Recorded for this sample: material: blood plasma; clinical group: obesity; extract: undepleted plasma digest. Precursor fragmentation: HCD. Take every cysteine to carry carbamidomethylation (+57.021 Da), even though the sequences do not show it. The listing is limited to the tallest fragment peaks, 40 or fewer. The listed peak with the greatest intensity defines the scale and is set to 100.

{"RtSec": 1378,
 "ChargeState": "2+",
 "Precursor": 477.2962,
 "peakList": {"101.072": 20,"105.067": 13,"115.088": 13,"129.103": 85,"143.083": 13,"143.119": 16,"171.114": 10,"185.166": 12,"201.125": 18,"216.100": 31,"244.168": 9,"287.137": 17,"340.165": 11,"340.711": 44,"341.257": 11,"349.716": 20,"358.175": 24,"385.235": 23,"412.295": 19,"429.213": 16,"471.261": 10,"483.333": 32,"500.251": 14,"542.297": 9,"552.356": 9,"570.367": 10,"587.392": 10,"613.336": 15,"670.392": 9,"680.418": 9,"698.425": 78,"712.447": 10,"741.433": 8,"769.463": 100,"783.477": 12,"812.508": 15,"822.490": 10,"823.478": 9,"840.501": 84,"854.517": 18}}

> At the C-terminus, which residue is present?
Lysine (K)

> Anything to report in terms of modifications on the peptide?
None.

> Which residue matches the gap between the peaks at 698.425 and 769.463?
Peak-to-peak difference 71.038; matches alanine (A), residue mass 71.037.

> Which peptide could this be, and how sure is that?
LAARALNPK
Match probability: 0.85
Could also be: anything else - 0.15

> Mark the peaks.
698.425 = y6, 349.716 = y6++, 769.463 = y7, 385.235 = y7++, 840.501 = y8, 823.478 = y8-NH3

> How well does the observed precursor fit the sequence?
The deviation from the calculated m/z of 477.2982 is -4.1 ppm.